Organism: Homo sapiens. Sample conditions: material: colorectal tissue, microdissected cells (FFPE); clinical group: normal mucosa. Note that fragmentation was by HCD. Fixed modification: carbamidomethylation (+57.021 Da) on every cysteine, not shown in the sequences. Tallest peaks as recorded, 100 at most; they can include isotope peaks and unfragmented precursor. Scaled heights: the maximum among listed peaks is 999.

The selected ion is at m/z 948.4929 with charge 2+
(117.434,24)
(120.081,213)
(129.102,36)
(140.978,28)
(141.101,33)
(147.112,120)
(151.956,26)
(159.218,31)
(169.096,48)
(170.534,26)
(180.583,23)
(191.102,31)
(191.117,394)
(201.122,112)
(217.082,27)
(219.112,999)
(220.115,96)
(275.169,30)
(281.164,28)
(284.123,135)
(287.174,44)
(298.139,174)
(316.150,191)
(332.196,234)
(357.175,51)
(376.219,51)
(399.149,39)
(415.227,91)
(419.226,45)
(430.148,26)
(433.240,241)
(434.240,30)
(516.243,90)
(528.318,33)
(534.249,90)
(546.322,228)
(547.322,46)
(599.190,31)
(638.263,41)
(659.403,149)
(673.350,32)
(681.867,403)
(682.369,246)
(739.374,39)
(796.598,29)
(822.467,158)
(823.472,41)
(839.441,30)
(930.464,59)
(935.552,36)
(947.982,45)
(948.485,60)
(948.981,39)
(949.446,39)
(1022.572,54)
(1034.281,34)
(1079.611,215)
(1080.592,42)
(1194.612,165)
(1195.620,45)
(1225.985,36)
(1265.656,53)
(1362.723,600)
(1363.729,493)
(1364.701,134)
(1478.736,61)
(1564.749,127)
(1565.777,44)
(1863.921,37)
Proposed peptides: {"AFLSDPADGSLYILGTQK": "very strong"}
Calculated monoisotopic mass: 1894.9676 Da; Precursor mass error: +1.9 ppm; From protein: Serine/threonine-protein kinase/endoribonuclease IRE2 (ERN2, Q76MJ5); Protein positions: 80-97; Species: Homo sapiens; Neutral mass: 1894.971 Da
Ion assignments: 147.112 -> y1; 275.169 -> y2; 376.219 -> y3; 433.240 -> y4; 546.322 -> y5; 659.403 -> y6; 822.467 -> y7; 935.552 -> y8; 1022.572 -> y9; 1079.611 -> y10; 1194.612 -> y11; 1265.656 -> y12; 1362.723 -> y13; 681.867 -> y13++; 739.374 -> y14++; 1564.749 -> y15; 839.441 -> y16++; 219.112 -> b2; 332.196 -> b3; 419.226 -> b4; 534.249 -> b5; 129.102 -> y1-H2O; 415.227 -> y4-H2O; 528.318 -> y5-H2O; 673.350 -> y13-NH3++; 516.243 -> b5-H2O; 191.117 -> a2; 948.485 -> precursor++; 141.101 -> internal-PA-CO; 169.096 -> internal-PA; 201.122 -> internal-LS; 284.123 -> internal-DPA; 298.139 -> internal-LSD-H2O; 316.150 -> internal-LSD; 399.149 -> internal-DPAD; 120.081 -> immonium F; 220.115 -> b2 iso1; 434.240 -> y4 iso1; 547.322 -> y5 iso1; 682.369 -> y13++ iso1; 823.472 -> y7 iso1; 948.981 -> precursor++ iso1; 1195.620 -> y11 iso1; 1363.729 -> y13 iso1